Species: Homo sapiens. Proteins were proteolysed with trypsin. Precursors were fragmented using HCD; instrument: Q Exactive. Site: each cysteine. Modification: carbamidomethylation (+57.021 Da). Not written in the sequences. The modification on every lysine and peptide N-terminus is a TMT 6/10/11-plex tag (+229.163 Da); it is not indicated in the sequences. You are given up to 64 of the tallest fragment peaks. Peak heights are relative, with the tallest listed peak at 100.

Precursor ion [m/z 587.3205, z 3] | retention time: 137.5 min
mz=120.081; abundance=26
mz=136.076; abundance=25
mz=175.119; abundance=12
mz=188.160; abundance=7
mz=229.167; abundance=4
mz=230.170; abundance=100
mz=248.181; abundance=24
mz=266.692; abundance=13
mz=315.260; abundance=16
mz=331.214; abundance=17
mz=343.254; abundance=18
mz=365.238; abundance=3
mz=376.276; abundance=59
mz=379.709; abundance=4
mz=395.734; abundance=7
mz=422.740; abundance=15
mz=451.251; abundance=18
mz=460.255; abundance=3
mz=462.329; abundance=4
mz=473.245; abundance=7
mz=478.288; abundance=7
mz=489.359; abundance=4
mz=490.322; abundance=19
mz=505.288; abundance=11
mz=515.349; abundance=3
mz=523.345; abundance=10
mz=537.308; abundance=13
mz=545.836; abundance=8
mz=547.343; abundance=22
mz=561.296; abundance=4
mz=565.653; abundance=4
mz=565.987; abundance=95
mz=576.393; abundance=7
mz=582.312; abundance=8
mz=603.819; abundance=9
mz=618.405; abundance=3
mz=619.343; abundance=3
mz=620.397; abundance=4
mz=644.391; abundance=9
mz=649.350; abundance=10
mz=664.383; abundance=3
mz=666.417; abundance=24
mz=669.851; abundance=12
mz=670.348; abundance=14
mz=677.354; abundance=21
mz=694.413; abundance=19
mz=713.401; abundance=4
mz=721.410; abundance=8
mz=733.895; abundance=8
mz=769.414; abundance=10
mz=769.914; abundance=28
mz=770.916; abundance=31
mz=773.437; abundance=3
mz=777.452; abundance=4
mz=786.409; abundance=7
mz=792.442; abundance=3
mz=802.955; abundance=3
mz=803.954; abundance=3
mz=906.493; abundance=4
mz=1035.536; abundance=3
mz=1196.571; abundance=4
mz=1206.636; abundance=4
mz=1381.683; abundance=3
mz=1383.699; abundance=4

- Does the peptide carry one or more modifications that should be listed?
  Yes: oxidation on M5.

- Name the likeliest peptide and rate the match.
  IFGFM(+15.99)EEERK
How sure: very high

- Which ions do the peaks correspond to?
  120.081  immonium F
230.170  cleaved tag
266.692  y2^2
315.260  a1
331.214  y3^2
343.254  b1
376.276  y1
395.734  y4^2
451.251  y5-18^2
460.255  y5^2
462.329  a2
490.322  b2
515.349  y2-17
547.343  b3
565.987  precursor-64^3
644.391  y3-17
666.417  a4
694.413  b4
773.437  y4-17
777.452  b5-64
906.493  b6-64
1035.536  b7-64
1196.571  y7-17
1206.636  y8-64

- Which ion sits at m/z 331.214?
  Assignment for m/z 331.214: y3^2, i.e. the last 3 residues (ERK), charge 2+.

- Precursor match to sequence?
  Calc. m/z 587.3200, error +0.9 ppm.

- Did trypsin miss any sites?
  1, after R9.